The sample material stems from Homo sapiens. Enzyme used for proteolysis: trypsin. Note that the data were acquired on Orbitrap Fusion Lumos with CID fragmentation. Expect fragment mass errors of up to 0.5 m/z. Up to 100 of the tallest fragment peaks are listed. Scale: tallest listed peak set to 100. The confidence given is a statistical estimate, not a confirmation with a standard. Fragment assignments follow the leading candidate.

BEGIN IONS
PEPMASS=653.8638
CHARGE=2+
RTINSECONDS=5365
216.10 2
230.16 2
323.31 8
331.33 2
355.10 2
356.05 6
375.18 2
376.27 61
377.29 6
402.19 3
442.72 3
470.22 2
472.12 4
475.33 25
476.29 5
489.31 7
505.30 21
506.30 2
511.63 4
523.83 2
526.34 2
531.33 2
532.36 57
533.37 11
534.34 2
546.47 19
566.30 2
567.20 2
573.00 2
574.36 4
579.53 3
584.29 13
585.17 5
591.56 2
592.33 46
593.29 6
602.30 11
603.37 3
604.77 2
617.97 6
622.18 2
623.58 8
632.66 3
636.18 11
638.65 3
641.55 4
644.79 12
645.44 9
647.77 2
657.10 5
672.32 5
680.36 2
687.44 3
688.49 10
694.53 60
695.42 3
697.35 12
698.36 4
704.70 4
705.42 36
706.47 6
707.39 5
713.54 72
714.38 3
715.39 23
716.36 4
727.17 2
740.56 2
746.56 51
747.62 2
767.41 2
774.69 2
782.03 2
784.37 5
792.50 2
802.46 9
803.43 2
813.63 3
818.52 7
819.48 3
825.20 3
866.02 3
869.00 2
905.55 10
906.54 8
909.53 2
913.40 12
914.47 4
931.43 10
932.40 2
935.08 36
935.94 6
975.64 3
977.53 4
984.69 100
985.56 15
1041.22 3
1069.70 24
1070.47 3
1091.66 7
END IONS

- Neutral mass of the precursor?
  Applying (m/z − 1.00728) × 2 yields 1305.713 Da.

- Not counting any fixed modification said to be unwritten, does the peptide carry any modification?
  Yes, the peptide carries a TMT 6/10/11-plex tag on K9.

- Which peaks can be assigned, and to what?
  376.27 y_1 +K[TMT6plex]
505.30 y_2 +E
592.33 y_3 +S
705.42 y_4 +L
818.52 y_5 +L
905.55 y_6 +S
1091.66 y_7 +W
546.47 y_7^2+
216.10 b_2 +SQ
402.19 b_3 +W
489.31 b_4 +S
602.30 b_5 +L
715.39 b_6 +L
802.46 b_7 +S
931.43 b_8 +E
688.49 y_4-17
472.12 b_4-17
584.29 b_5-18
697.35 b_6-18
784.37 b_7-18
913.40 b_8-18
644.79 prec-18^2+
377.29 y_1 iso1
506.30 y_2 iso1
593.29 y_3 iso1
603.37 b_5 iso1
706.47 y_4 iso1
716.36 b_6 iso1
803.43 b_7 iso1
819.48 y_5 iso1
932.40 b_8 iso1

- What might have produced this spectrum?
  SQWSLLSEK[TMT6plex] (confidence 0.99)

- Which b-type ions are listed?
  b2, b3, b4, b5, b6, b7 and b8.